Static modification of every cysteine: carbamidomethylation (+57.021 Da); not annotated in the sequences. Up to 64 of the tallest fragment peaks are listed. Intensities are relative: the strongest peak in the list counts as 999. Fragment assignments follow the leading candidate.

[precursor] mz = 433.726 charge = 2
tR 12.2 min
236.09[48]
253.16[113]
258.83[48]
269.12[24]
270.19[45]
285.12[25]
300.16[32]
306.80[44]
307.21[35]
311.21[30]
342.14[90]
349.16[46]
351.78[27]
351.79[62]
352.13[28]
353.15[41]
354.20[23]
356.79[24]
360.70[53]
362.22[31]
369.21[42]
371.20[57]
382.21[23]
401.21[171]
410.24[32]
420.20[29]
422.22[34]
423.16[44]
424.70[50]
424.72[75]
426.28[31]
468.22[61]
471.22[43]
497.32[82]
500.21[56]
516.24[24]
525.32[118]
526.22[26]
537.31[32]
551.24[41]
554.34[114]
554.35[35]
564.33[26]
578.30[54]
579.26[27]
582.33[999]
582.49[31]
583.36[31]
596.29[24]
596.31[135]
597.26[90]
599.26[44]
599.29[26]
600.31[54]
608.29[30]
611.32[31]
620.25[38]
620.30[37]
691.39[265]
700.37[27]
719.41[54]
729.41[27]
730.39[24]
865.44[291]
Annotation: 582.33 is b6, 525.32 is b5, 554.34 is a6, 253.16 is b2-NH3, 342.14 is y3, 597.26 is y6, 497.32 is a5, 424.72 is precursor-H2O^2, 500.21 is y5, 270.19 is b2, 353.15 is int(SAGH), 579.26 is y6-H2O, 564.33 is b6-H2O, 285.12 is y2
Candidate peptides:
1. LRPSAGHE | 0.85
Modified residues: none; Chemical formula: C36H59N13O12; Share of listed intensity explained: 43%; Taxon: Caulobacter vibrioides; Measured neutral mass: 865.437 Da; Order taken from the database: L1-R2, S4-A5, H7-E8

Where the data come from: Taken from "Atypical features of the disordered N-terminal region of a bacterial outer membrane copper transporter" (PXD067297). Material from Caulobacter vibrioides NA1000 was analysed. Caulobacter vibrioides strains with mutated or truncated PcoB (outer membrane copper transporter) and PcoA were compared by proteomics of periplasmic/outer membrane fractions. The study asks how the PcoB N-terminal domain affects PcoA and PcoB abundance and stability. Experimental condition: strain: NA1000; medium: PYE. Proteolysis: trypsin. Spectra were acquired on timsTOF Pro.